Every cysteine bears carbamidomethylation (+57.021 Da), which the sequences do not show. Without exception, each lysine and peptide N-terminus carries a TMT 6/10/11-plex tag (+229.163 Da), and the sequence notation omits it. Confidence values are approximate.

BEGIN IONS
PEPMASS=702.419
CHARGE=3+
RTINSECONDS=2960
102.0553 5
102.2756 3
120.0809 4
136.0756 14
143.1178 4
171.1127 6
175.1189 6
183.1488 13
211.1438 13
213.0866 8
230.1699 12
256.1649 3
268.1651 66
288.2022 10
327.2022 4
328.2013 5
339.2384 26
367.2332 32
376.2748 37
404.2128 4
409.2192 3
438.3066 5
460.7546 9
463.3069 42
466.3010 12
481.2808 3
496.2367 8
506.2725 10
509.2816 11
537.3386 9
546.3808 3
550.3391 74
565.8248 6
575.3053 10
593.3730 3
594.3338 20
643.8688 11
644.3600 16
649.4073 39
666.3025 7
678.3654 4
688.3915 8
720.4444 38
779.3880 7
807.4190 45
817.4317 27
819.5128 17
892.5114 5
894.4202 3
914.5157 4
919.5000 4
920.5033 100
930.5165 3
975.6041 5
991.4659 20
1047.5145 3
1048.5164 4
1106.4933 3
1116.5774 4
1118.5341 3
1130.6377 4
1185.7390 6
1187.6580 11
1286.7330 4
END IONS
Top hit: GVNSGYIPLGVVAVSSK
Estimated probability: 99%
Elemental formula: C90[13C]8H163N21[15N]2O27; Matched intensity: 70%; Protein: Taurine--pyruvate aminotransferase (DQK91_07535, A0A6P1ZJ40); Location: 275-291; Observed mass: 2104.235 Da
Fragment matches:
  136.0756 imm Y
  143.1178 LG-CO internal
  171.1127 LG internal
  183.1488 IP-CO internal
  211.1438 IP internal
  230.1699 tag ion
  256.1649 GVV internal
  268.1651 PLG internal
  327.2022 GVVA internal
  367.2332 PLGV internal
  376.2748 y1
  463.3069 y2
  466.3010 PLGVV internal
  537.3386 PLGVVA internal
  550.3391 y3
  593.3730 y10++
  644.3600 b5
  649.4073 y4
  720.4444 y5
  807.4190 b6
  819.5128 y6
  892.5114 a7
  920.5033 b7
  975.6041 y8
  1130.6377 b9
  1185.7390 y10
  1187.6580 b10
  1286.7330 b11
Likely co-fragmented peptide: VMDIEIADPDLCPAYR (3+, m/z 703.02): y1 175.1189, y3 409.2192, y4 506.2725, b3 575.3053, y5 666.3025, b4 688.3915, y6 779.3880, b5 817.4317, b6 930.5165, y8 991.4659, y9 1106.4933, b8 1116.5774

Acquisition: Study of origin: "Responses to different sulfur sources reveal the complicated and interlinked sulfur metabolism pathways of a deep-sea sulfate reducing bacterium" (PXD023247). The sample derives from Oceanidesulfovibrio marinus. Conditions of this sample: run type: fraction series; strain: CS1; material: cells. For digestion, trypsin was used. Mass spectrometer: Q Exactive Plus. Fragmentation method: HCD.